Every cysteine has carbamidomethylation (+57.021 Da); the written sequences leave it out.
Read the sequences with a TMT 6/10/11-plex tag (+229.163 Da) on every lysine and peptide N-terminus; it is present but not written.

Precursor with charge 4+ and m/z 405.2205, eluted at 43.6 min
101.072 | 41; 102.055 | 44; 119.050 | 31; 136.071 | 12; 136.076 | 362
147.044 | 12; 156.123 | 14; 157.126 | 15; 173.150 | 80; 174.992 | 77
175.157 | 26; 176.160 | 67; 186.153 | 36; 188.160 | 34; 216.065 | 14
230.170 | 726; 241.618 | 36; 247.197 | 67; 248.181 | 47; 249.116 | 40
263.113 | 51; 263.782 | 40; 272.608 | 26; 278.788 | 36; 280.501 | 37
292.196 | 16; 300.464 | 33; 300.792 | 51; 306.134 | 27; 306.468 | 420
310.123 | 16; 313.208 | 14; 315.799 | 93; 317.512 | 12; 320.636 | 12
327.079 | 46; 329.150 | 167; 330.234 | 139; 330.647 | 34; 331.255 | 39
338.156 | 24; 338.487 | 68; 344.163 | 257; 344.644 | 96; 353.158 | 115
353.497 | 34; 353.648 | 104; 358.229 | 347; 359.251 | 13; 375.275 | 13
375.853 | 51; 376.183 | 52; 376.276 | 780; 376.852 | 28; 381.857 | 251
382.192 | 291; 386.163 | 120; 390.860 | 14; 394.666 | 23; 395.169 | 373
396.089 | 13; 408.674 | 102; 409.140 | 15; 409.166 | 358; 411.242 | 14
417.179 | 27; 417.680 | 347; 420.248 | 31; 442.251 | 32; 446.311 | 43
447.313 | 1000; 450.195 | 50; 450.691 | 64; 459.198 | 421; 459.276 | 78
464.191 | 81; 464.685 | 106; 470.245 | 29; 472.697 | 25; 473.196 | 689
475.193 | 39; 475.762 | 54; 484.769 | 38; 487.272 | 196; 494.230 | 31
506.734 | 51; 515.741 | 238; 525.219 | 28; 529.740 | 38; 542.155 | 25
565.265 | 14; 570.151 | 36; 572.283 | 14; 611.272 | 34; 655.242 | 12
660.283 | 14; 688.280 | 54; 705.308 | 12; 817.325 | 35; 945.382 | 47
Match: QEYEQLIAK and a calcium ion in place of two protons (+37.947 Da), position not fixed by the fragments
Conf.: probable
Alternative assignments: none close
Protein match: Keratin, type I cytoskeletal 9 (KRT9, P35527)
Protein positions: 328-336
Neutral mass: 1616.853 Da
Annotated peaks:
101.072,imm Q
102.055,imm E
136.076,imm Y
230.170,whole tag
330.234,a1
358.229,b1
359.251,y1-NH3
376.276,y1
447.313,y2
525.219,b2
660.283,a3
688.280,b3
817.325,b4
945.382,b5

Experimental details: Organism: Mus musculus. Digest: trypsin. The instrument in this experiment was Q Exactive; ions were fragmented by HCD.